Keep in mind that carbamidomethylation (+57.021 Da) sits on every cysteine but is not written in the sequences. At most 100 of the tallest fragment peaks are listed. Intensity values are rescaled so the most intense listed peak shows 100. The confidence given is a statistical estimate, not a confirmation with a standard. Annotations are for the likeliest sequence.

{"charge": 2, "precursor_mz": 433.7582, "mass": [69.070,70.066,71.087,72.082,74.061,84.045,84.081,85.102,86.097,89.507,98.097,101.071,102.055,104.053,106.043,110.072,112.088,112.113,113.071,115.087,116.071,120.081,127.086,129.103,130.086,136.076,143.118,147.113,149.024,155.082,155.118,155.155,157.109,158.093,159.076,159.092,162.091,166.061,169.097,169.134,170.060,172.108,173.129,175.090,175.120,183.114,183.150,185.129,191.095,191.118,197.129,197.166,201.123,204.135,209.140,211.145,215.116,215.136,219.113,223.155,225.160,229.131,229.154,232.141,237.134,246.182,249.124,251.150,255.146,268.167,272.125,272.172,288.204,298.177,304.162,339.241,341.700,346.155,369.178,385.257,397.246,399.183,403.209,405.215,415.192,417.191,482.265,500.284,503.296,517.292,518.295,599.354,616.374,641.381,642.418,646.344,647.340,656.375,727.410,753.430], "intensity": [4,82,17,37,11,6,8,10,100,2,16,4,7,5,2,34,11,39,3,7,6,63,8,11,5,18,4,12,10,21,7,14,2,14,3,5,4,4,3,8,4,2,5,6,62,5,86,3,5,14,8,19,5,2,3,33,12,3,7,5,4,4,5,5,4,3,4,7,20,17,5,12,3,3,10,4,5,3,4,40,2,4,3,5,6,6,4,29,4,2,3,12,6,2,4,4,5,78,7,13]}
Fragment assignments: 175.120: y1, 272.172: y2, 385.257: y3, 500.284: y4, 599.354: y5, 656.375: y6, 727.410: y7, 211.145: b2, 268.167: b3, 482.265: b5, 157.109: y1-18, 158.093: y1-17, 255.146: y2-17, 112.113: a1, 183.150: a2, 272.125: internal GVD, 70.066: Imm-P, 72.082: Imm-V, 86.097: Imm-L/I, 112.088: Imm-R-17
Potential peptides:
1) (+26.02)-LAGVDLPR: 85%
Modifications: an acetaldehyde adduct on the N-terminus; Calculated monoisotopic mass: 865.5022 Da; Share of listed intensity explained: 54%; Bonds covered: 7 of 7; Stretches of unproven order: none

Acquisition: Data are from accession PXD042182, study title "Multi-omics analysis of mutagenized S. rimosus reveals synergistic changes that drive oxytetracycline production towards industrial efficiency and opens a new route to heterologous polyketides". The sample derives from Streptomyces rimosus subsp. rimosus. Conditions of this sample: material: cells. The digest was prepared with trypsin. MS/MS acquired on Q Exactive HF. The peak lists were processed by MaxQuant, which moves fragments of known charge to their 1+ m/z.